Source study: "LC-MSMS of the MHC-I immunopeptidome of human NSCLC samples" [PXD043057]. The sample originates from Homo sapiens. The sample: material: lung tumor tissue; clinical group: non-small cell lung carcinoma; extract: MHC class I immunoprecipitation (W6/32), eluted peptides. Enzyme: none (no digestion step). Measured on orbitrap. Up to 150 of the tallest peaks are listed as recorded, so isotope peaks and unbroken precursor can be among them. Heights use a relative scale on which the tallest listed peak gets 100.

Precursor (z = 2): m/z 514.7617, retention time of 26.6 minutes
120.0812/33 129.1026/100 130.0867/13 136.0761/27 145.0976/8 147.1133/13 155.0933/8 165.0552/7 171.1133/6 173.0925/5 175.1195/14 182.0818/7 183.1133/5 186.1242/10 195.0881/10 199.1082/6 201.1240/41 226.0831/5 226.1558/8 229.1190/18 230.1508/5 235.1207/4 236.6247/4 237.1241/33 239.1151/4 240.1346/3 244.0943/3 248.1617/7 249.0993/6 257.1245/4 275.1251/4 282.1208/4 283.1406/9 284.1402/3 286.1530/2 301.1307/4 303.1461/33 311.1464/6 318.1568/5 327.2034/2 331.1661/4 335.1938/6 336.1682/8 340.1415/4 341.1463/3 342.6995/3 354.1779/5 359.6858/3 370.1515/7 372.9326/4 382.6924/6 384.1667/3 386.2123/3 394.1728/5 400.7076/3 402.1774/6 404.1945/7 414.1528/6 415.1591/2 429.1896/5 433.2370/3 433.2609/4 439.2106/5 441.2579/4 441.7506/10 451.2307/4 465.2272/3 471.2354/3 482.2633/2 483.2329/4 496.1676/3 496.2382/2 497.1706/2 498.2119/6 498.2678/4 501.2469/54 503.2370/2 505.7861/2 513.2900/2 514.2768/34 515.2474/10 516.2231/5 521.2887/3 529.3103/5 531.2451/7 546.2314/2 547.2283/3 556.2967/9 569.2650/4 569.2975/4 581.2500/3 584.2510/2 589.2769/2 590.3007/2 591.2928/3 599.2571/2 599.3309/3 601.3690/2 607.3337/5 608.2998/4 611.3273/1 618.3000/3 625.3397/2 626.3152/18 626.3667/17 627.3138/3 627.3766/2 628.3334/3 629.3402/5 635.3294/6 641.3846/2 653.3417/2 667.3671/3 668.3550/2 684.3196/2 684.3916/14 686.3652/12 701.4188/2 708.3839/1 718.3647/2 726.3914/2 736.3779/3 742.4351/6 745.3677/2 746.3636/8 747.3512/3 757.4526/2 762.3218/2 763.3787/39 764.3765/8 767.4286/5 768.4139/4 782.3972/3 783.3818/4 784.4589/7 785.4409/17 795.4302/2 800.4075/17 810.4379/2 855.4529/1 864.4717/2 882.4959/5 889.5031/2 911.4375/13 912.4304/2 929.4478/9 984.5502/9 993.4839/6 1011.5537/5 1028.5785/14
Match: VENGKPTHF (99%)
PTMs: none | Formula: C46H69N13O14 | Share of listed intensity explained: 25% | Bonds covered: 7 of 8 | Organism: Homo sapiens | Precursor neutral mass: 1027.509 Da | Stretches of unproven order: H8-F9
Matched peaks: 120.08 -> immonium F; 201.12 -> a2; 229.12 -> b2; 303.15 -> y2; 318.16 -> internal-PTH-H2O; 327.20 -> internal-KPT; 336.17 -> internal-PTH; 400.71 -> y7++; 404.19 -> y3; 465.23 -> y8++; 483.23 -> y4-H2O; 501.25 -> y4; 608.30 -> b6-NH3; 611.33 -> y5-H2O; 629.34 -> y5; 668.36 -> y6-H2O; 686.37 -> y6; 782.40 -> y7-H2O; 783.38 -> y7-NH3; 800.41 -> y7; 911.44 -> y8-H2O; 929.45 -> y8